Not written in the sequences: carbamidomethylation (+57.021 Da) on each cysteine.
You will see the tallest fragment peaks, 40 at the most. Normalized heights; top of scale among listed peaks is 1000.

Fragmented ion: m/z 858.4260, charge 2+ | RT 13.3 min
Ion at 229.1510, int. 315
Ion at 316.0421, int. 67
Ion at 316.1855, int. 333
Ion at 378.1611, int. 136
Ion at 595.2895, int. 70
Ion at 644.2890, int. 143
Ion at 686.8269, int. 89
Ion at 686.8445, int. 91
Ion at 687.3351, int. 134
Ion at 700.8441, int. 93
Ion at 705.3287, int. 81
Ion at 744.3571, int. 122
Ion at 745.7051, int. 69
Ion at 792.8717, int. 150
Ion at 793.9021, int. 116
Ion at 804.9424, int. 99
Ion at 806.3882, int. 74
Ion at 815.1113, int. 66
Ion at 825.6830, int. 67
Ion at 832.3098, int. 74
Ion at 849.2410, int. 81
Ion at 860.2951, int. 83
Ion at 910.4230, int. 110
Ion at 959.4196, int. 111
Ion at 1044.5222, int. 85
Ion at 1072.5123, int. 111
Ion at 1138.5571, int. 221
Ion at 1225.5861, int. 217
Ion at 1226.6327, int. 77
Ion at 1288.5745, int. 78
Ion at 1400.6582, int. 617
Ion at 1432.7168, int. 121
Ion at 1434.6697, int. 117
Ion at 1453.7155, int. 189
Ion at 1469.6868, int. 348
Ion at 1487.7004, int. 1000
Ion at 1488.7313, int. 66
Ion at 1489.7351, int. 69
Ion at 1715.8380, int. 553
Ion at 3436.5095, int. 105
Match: YVDISENHITDISPL (0.99)
Modified residues: none; Monoisotopic mass: 1714.8414 Da; Precursor error: -2.3 ppm; Cleavages seen: 8 of 14; From protein: Leucine-rich repeat-containing protein 23 (Lrrc23, O35125); Neutral mass: 1714.837 Da; Specificity: one end was not made by the enzyme
Fragment matches:
y2	229.1510
y3	316.1855
b3	378.1611
b11^2	644.2890
b12^2	700.8441
b13^2	744.3571
b14^2	792.8717
y10	1138.5571
y11	1225.5861
b12	1400.6582
y13	1453.7155
b13-18	1469.6868
b13	1487.7004
precursor	1715.8380

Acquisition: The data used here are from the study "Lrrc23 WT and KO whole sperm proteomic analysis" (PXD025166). Source species: Mus musculus. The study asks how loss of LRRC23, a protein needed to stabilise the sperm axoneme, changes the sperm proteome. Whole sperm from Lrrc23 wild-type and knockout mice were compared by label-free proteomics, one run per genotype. Recorded for this sample: material: sperm; genotype: wild type; extract: urea lysate, trypsin digest. Proteolytic enzyme: trypsin. Tandem mass spectra were obtained on timsTOF Pro.